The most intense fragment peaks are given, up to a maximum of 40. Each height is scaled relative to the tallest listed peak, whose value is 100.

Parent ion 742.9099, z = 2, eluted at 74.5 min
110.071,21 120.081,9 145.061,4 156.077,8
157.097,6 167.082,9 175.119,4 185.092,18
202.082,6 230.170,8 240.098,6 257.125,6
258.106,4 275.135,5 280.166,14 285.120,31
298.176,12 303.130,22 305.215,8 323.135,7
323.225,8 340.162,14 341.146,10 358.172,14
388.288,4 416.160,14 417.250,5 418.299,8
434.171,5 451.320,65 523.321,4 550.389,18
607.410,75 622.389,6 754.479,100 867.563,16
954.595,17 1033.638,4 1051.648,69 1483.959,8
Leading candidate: SGGTMPSIFGVK(+304.21) (very strong)
PTMs: a TMTpro tag on K12; Molecular formula: C60[13C]7H110N14[15N]2O19S; Calculated mass: 1483.8029 Da; Explained intensity: 79%; Bonds covered: 10 of 11; Neutral mass: 1483.805 Da; Residues whose order the peaks leave open: S1-G2
Assigned peaks: 120.081: immonium F, 145.061: b(2), 157.097: internal GV, 167.082: internal PS-H2O, 185.092: internal PS, 202.082: b(3), 275.135: a(4), 280.166: internal PSI-H2O, 285.120: b(4)-H2O, 298.176: internal PSI, 303.130: b(4), 305.215: whole tag, 416.160: b(5)-H2O, 417.250: internal IFGV, 434.171: b(5), 451.320: y(1), 550.389: y(2), 607.410: y(3), 754.479: y(4), 867.563: y(5), 954.595: y(6), 1033.638: y(7)-H2O, 1051.648: y(7)

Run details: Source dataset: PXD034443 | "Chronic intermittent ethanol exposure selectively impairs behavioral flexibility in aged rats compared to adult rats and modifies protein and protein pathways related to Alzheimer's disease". Taxon: Rattus norvegicus. Sample details: material: hippocampus; time: young adult (8 weeks old at start); tmt mix: ethanol gavage and water gavage rats; fraction: 10. The protease here was trypsin. These spectra were measured on Q Exactive HF.